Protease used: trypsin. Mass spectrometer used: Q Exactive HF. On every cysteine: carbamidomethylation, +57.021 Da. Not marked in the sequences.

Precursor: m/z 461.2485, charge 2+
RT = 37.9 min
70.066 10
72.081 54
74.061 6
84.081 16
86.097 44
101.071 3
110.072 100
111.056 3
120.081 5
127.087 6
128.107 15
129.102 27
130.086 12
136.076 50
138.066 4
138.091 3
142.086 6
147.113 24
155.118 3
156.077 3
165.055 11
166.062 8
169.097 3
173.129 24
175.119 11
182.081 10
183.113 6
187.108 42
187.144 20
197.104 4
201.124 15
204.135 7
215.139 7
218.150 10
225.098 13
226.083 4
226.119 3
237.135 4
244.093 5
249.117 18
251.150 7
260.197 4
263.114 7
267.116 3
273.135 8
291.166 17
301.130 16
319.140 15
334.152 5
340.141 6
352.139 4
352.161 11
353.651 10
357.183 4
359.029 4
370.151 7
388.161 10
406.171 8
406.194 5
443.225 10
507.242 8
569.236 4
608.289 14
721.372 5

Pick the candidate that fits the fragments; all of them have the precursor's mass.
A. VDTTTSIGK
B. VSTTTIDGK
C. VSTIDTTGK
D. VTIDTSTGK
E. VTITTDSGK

The answer is E. Matches among the b and y ions: 2 for A, 3 for B, 3 for C, 5 for D and 8 for E.

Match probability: 0.99
Peak labels:
mz,ion
72.081,imm. V
74.061,imm. T
84.081,imm. K-NH3
86.097,imm. L/I
129.102,y_1-H2O
130.086,y_1-NH3
147.113,y_1
173.129,a_2
183.113,b_2-H2O
187.108,y_2-NH3
201.124,b_2
204.135,y_2
291.166,y_3
406.194,y_4
507.242,y_5
608.289,y_6
721.372,y_7